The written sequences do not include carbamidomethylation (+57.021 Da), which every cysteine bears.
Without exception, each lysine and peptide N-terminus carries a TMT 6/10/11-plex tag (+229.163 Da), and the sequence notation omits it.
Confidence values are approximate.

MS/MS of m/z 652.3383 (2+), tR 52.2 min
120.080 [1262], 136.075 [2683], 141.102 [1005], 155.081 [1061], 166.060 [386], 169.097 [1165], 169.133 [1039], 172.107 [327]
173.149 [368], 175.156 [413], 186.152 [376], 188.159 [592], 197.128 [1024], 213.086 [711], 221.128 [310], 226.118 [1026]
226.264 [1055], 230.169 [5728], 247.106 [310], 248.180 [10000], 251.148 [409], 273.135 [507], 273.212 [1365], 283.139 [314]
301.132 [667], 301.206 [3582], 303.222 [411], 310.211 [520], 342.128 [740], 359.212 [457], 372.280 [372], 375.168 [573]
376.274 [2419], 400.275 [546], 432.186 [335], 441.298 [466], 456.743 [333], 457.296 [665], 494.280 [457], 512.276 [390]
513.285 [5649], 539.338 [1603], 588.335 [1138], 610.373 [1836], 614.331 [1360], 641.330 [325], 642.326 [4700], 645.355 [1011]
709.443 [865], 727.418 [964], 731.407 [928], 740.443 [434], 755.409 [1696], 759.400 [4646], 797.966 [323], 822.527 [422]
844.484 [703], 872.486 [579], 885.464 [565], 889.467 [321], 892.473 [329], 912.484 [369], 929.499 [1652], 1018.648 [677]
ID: GIGMGNIGPAGM, fairly high
Elemental formula: C52[13C]4H95N14[15N]O16S2
Calculated mass: 1302.6627 Da
Precursor mass error: -0.5 ppm
Bonds covered: 7 of 11
Source protein: Heterogeneous nuclear ribonucleoprotein M (HNRNPM, P52272)
Protein's organism: Homo sapiens
Specificity: one end was not made by the enzyme
Identified fragments: 375.17: y4, 432.19: y5, 400.28: b2, 457.30: b3, 588.34: b4, 645.36: b5, 759.40: b6, 872.49: b7, 929.50: b8, 912.48: b8-NH3, 372.28: a2, 731.41: a6, 844.48: a7, 230.17: whole tag

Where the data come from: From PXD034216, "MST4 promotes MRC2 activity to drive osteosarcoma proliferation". The origin of the sample is Homo sapiens. Sample details: strain: SaOS-2; material: osteosarcoma cells; tmt mix: MST4 overexpression and empty vector control, three replicates each. Digestion enzyme: trypsin. Instrument: Orbitrap Fusion, HCD.